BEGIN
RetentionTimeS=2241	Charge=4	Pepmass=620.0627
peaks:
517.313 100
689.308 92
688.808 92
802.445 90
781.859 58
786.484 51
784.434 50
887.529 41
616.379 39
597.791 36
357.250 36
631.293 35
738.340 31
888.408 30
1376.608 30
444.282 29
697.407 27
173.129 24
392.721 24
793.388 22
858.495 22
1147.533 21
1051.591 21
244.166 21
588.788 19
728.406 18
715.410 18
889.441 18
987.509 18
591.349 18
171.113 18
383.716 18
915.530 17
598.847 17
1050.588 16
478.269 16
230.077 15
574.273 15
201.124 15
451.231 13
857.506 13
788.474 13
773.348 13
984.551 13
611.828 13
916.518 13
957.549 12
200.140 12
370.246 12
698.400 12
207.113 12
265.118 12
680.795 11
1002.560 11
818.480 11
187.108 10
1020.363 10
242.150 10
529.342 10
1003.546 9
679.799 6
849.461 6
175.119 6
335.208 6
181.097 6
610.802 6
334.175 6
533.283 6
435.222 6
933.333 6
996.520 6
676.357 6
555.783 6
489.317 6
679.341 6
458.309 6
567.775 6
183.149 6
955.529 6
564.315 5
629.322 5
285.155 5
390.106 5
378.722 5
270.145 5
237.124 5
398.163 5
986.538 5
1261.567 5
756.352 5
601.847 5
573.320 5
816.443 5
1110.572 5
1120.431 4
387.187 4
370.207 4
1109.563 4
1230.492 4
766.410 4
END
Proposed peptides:
- KGIAFPTSISVN(+0.98)NC(+57.02)VC(+57.02)HFSPLK (confidence 0.95)
PTMs: deamidation on N12, carbamidomethylation on C14 and carbamidomethylation on C16; Calculated monoisotopic mass: 2476.2243 Da; Mass error: -1.0 ppm; Intensity explained: 59%; Bonds covered: 14 of 21; Order not shown by the fragments: K1-A4, P6-T7, V15-C16, P20-K22
Fragment matches:
ion	m/z
internal-GI	171.113
internal-SI-CO	173.129
internal-SV	187.108
internal-SI	201.124
internal-N(+0.98)N	230.077
internal-GIA	242.150
y(3)+	357.250
b(4)+	370.246
internal-N(+0.98)NC(+57.02)	390.106
b(8)-H2O++	392.721
y(4)+	444.282
a(5)+	489.317
b(5)+	517.313
y(9)++	574.273
y(5)+	591.349
y(10)++	631.293
y(11)-H2O++	679.799
y(11)++	688.808
y(11)++ isotope	689.308
b(7)-H2O+	697.407
b(7)+	715.410
y(6)+	728.406
y(12)++	738.340
y(13)-NH3++	773.348
y(13)++	781.859
b(8)-H2O+	784.434
b(8)+	802.445
a(9)+	887.529
b(9)+	915.530
b(10)-H2O+	984.551
y(8)+	987.509
b(10)+	1002.560
y(9)+	1147.533
y(11)+	1376.608

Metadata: Source organism: Homo sapiens. The sample: run type: fraction series; strain: Hep3B; material: cells; health: hepatocellular carcinoma; method: Q Exactive, data-dependent LC-MS/MS; fraction: fraction 16. Fragmentation technique: HCD.